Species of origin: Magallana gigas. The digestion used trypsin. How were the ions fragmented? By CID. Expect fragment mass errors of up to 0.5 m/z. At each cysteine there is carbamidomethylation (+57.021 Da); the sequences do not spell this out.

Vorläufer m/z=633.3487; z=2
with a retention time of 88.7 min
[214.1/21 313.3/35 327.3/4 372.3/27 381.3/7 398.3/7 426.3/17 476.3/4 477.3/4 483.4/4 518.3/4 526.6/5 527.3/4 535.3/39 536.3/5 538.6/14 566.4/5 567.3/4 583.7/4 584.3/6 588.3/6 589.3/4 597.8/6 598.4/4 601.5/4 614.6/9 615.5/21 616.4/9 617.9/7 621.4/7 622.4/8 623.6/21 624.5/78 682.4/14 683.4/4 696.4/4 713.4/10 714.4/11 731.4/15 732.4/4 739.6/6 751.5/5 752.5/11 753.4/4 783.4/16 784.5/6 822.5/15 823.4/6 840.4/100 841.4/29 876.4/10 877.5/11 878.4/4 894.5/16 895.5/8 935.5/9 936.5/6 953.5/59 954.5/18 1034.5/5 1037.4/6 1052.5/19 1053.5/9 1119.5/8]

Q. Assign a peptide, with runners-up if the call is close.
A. VNVIGTFYPQK, probability 99%

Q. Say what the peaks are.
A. {"b2": 214.1, "b3": 313.3, "y3": 372.3, "a4": 398.3, "b4": 426.3, "b5": 483.4, "y4": 535.3, "y4+i": 536.3, "b6-H2O": 566.4, "b6": 584.3, "p-H2O²⁺": 624.5, "y5": 682.4, "y5+i": 683.4, "b7-H2O": 713.4, "b7-NH3": 714.4, "b7": 731.4, "b7+i": 732.4, "y6": 783.4, "y6+i": 784.5, "y7-H2O": 822.5, "y7": 840.4, "y7+i": 841.4, "b8-H2O": 876.4, "b8-NH3": 877.5, "b8-NH3+i": 878.4, "b8": 894.5, "b8+i": 895.5, "y8-H2O": 935.5, "y8": 953.5, "y8+i": 954.5, "y9-H2O": 1034.5, "y9": 1052.5, "y9+i": 1053.5, "b10": 1119.5}

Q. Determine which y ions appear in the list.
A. y3, y4, y5, y6, y7, y8 and y9.

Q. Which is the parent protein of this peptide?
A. Filamin-B (A0A8W8IRX2), residues 635 to 645 (not unique: other genes encoding it, 3).